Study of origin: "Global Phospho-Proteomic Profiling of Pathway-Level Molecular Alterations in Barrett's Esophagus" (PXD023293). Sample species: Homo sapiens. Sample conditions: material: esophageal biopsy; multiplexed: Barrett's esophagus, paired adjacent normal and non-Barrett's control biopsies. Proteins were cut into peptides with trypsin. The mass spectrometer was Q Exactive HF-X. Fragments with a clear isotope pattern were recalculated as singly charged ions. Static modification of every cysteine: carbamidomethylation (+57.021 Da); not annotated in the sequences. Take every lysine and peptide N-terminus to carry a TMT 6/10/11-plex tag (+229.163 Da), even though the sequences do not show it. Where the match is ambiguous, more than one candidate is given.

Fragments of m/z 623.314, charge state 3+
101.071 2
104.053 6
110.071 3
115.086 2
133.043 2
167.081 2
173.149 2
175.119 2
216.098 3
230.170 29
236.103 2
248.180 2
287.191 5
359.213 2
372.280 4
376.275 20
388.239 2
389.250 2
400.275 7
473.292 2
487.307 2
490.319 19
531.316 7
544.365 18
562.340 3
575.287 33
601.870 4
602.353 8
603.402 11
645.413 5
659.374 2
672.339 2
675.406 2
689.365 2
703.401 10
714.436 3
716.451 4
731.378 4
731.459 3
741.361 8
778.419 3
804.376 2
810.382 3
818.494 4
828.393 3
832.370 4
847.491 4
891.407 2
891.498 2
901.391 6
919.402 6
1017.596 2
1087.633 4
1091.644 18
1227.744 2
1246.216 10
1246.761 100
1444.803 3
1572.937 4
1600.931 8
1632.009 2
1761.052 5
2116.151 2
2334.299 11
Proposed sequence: ETDPCSMSQLNK
Confidence in the match: 99%
Close rivals: -
Molecular formula: C71[13C]8H132N18[15N]2O27S2; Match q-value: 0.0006; From protein: Mucin-6 (MUC6, Q6W4X9); Taxon: Homo sapiens
Explained peaks: 101.071: imm. Q | 104.053: imm. M | 133.043: imm. C(cam) | 230.170: tag ion | 359.213: b1 | 376.275: y1 | 473.292: y2-NH3 | 490.319: y2 | 575.287: b3 | 603.402: y3 | 672.339: b4 | 714.436: y4-NH3 | 731.459: y4 | 804.376: a5 | 818.494: y5 | 832.370: b5 | 891.407: a6 | 901.391: b6-H2O | 919.402: b6